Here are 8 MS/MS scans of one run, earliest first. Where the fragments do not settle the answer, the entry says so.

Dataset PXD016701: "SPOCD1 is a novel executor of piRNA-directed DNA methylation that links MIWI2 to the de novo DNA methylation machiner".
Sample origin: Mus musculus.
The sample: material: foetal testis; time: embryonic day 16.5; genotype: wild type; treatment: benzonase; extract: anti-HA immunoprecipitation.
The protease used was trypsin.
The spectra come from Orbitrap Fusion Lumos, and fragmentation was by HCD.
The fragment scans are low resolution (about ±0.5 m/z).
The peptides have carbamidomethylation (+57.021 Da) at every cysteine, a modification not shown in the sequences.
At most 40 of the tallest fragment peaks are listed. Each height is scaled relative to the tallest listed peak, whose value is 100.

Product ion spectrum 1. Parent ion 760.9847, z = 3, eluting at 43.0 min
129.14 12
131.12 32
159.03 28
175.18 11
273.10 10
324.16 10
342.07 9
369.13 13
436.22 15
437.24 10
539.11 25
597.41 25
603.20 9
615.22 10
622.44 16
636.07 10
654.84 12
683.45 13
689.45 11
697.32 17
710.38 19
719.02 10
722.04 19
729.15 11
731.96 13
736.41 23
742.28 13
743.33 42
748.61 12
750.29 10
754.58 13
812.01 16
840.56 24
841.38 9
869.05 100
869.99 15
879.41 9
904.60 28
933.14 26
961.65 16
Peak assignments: y(3) +CEK 436.22 | y(5) +KW 750.29 | y(6) +E 879.41 | y(10) 2+ 654.84 | y(11) 2+ +Q 719.02 | y(13) 2+ +GE 812.01 | y(14) 2+ +G 840.56 | y(15) 2+ +G 869.05 | y(16) 2+ +A 904.60 | y(17) 2+ +G 933.14 | y(18) 2+ +G 961.65 | y(20) 3+ +GS 689.45 | b(4) 273.10 | y(1)-H2O 129.14 | b(5)-H2O 342.07 | a(2) 131.12 | y(9) 2+ or y(16)-H2O 3+ 597.41 | y(4) or y(17) 3+ 622.44
First choice: SAGGSGGAGGGEQN[+0.9840]GQEEKWCEK
Reliability: 0.95
Lower-ranked matches: none in contention
Modified residues: deamidation on N14; Organism: Mus musculus

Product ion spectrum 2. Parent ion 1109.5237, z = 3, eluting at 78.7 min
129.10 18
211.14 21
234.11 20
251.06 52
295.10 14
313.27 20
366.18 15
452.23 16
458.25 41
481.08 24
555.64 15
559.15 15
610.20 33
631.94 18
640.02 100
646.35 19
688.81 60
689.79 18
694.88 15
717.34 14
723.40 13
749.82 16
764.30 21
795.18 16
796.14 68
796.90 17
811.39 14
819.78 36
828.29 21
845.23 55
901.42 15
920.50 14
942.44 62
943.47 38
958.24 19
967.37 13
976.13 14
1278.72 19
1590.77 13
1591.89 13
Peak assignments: y(4) 458.25 | y(5) +T 559.15 | y(6) +S 646.35 | y(7) +A 717.34 | y(9) +PQ 942.44 | y(13) 2+ 688.81 | y(17) 2+ 901.42 | y(18) 2+ +L 958.24 | b(2) +LH 251.06 | b(3) +D 366.18 | b(4) +D 481.08 | b(5) +E 610.20 | b(7) +AM[+15.9949] 828.29 | b(14) 2+ 819.78 | b(17) 2+ +PSQ 976.13 | y(13)-H3PO4 1278.72 | y(16)-H3PO4 1590.77 | y(10) 2+ or y(11)-H3PO4 2+ 555.64 | y(13)-H3PO4 2+ or y(12) 2+ 640.02 | y(15) 2+ or y(16)-H3PO4 2+ 796.14 | y(16) 2+ or y(8) 845.23 | b(17)-NH3 2+ or b(17)-H2O 2+ 967.37 | y(9) isotope 943.47 | y(16)-H3PO4 isotope 1591.89
First choice: LHDDEAM[+15.9949]ETEKPLLPSQPAVS[+79.9663]PQASTPVSR
Reliability: 0.95
Lower-ranked matches: none in contention
Modified residues: oxidation on M7 and phosphorylation on S21

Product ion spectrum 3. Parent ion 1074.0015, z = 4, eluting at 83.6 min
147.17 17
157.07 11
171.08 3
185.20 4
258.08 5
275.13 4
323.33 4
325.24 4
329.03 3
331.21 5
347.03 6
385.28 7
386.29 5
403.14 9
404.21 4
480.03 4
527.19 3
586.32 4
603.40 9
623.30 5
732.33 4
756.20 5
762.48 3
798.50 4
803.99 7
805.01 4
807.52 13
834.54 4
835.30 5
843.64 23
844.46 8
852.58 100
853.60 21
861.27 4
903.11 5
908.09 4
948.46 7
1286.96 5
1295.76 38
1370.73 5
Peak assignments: y(1) +K 147.17 | y(2) +Q 275.13 | y(3) +Q 403.14 | y(5) +SI 603.40 | y(6) +E 732.33 | y(8) +SE 948.46 | y(14) 2+ 803.99 | y(15) 2+ +P 852.58 | b(2) +AI 185.20 | y(2)-NH3 258.08 | y(3)-H2O 385.28 | y(5)-NH3 586.32 | y(15)-H2O 2+ 843.64 | b(6)-H2O 527.19 | a(2) 157.07
First choice: AIEGSSSSSTGKAPYTLDTLHEDLQPPGTNCESEESIQQK via the M+1 peak
Reliability: 0.90
Lower-ranked matches: none in contention
Modified residues: only the fixed ones; Organism: Mus musculus

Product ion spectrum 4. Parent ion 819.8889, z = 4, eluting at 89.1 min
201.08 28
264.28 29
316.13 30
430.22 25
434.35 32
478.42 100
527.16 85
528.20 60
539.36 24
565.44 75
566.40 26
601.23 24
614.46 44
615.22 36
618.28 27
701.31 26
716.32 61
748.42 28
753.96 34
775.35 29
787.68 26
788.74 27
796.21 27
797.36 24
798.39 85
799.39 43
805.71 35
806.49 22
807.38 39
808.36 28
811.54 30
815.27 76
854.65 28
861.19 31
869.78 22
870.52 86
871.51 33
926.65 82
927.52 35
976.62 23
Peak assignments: y(4) 430.22 | y(5) +P 527.16 | y(5) 2+ 264.28 | y(6) +S 614.46 | y(7) +S 701.31 | y(8) +P 798.39 | y(15) 2+ 854.65 | b(11) 2+ 565.44 | y(9)-H3PO4 2+ 434.35 | y(11)-H3PO4 2+ 539.36 | y(17)-H3PO4 2+ 926.65 | y(8) isotope 799.39
First choice: SSPALKEDSVDVVLEDCKEPLS[+79.9663]PSSPPTGR
Reliability: 0.85
Lower-ranked matches: none in contention
Modified residues: phosphorylation on S22; Organism: Mus musculus

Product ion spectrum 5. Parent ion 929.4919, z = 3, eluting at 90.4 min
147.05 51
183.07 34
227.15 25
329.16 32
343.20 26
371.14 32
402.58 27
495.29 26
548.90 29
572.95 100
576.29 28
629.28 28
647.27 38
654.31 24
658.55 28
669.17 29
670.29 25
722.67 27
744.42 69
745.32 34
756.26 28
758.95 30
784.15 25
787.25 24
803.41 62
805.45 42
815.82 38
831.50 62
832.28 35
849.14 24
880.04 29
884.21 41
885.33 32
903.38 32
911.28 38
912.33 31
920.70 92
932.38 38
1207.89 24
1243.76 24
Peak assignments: y(1) +K 147.05 | y(6) 576.29 | y(7) +A 647.27 | y(8) +P 744.42 | y(9) +S 831.50 | y(10) +T 932.38 | y(15) 2+ 722.67 | y(26) 2+ 1207.89 | b(4) 371.14 | b(8) 756.26 | b(19) 2+ 884.21 | y(2)-NH3 227.15 | y(7)-H2O 629.28 | b(2)-H2O 183.07 | a(4) 343.20 | y(8) isotope 745.32
First choice: ISAVAVQSVNAGTGSPLITSTSPASASSPK via the M+1 peak
Reliability: 0.90
Lower-ranked matches: none in contention
Modified residues: none; Organism: Mus musculus

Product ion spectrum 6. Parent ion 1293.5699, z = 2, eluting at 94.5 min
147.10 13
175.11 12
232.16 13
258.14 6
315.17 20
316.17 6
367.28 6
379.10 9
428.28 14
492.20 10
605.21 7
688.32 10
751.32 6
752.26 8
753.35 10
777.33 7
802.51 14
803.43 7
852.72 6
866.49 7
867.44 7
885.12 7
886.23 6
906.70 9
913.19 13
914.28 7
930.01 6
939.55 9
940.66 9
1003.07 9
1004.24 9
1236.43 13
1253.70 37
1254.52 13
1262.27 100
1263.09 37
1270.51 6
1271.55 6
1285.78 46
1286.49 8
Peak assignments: y(1) +R 175.11 | y(2) +G 232.16 | y(3) +M[+15.9949] 379.10 | y(4) +I 492.20 | y(5) +L 605.21 | y(6) +F 752.26 | y(7) +N 866.49 | y(21) 2+ 1236.43 | b(8) 913.19 | a(8) 885.12 | b(8) isotope 914.28
First choice: N[+0.9840]GADCPCHQLDNLSHNFLIM[+15.9949]GR
Reliability: 0.60
Lower-ranked matches: NGADCPCHQLDNLSHN[+0.9840]FLIM[+15.9949]GR (0.10)

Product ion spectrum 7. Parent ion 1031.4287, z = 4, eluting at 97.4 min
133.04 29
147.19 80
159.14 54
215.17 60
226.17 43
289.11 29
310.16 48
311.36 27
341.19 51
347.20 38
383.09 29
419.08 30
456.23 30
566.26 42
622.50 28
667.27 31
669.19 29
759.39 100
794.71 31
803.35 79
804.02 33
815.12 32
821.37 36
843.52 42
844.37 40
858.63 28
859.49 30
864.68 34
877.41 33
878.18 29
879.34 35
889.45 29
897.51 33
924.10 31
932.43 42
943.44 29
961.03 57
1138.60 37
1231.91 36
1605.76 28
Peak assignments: y(3) +GGR 289.11 | y(8) 859.49 | y(16) 2+ 932.43 | y(17) 2+ +G 961.03 | y(20) 3+ +PQE 759.39 | y(21) 3+ +W 821.37 | y(22) 3+ +I 858.63 | b(8) 843.52 | a(9) 943.44 | Imm-W 159.14
First choice: GIITCAQVQCVSACIWPQEGPSDCCPQCSGCEHGGR via the M+1 peak
Reliability: 0.85
Lower-ranked matches: none in contention
Modified residues: only the fixed ones; Organism: Mus musculus

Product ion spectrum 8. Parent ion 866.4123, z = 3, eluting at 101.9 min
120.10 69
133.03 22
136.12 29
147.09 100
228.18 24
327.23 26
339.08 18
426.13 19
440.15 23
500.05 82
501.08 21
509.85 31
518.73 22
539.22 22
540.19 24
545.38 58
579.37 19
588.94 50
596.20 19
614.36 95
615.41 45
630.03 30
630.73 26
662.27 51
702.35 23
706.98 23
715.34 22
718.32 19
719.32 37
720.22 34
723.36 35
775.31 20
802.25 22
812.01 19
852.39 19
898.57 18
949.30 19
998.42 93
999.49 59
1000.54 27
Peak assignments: y(1) +K 147.09 | y(5) 614.36 | y(6) +T 715.34 | y(9) +PGE 998.42 | y(9) 2+ 500.05 | y(11) 2+ +FL 630.03 | b(6) 719.32 | b(8) +TE 949.30 | b(9) 2+ +S 518.73 | y(5)-H2O 596.20 | b(5)-NH3 539.22 | b(6)-NH3 702.35 | b(7)-H2O 802.25 | Imm-F 120.10 | Imm-Y 136.12 | y(5) isotope 615.41 | y(9) isotope 999.49
First choice: QLENAYTESACAFLPGETPQIEK via the M+1 peak
Reliability: 0.90
Lower-ranked matches: none in contention
Modified residues: only the fixed ones; Organism: Mus musculus